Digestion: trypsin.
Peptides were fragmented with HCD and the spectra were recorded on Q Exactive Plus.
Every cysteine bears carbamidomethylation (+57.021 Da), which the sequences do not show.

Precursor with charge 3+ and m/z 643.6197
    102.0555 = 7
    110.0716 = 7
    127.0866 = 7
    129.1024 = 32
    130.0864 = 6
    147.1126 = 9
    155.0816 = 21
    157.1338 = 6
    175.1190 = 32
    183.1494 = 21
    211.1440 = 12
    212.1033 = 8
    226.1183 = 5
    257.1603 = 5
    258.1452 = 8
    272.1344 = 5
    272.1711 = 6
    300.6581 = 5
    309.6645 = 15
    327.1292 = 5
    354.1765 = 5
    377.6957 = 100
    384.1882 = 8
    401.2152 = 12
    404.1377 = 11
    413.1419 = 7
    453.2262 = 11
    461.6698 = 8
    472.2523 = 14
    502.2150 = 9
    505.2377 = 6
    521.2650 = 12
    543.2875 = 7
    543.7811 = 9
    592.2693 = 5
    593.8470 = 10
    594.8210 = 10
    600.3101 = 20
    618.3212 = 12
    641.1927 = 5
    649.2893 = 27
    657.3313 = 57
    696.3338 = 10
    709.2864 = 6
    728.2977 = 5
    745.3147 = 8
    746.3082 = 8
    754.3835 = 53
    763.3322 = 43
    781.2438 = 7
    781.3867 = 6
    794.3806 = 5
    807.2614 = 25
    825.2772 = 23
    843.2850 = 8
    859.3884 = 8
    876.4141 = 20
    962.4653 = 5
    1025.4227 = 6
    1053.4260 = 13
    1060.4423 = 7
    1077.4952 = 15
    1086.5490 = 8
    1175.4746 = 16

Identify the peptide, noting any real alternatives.
DGPGLERS[Phospho]PGEPGGAAPER (0.99)

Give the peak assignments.
y8^2+ at 377.6957; y7 at 657.3313; y8 at 754.3835; y1 at 175.1190; internal GP at 155.0816; y6 at 600.3101; b11 at 1175.4746; b11-H3PO4 at 1077.4952; y4 at 472.2523; y3 at 401.2152; y14-H3PO4^2+ at 696.3338; internal GPG at 212.1033; y3-NH3 at 384.1882; imm(E) at 102.0555; internal GP-CO at 127.0866; y5 at 543.2875; y16-H3PO4^2+ at 781.3867; b4 at 327.1292; b8-H3PO4 at 794.3806; y6^2+ at 300.6581; b7-H2O^2+ at 354.1765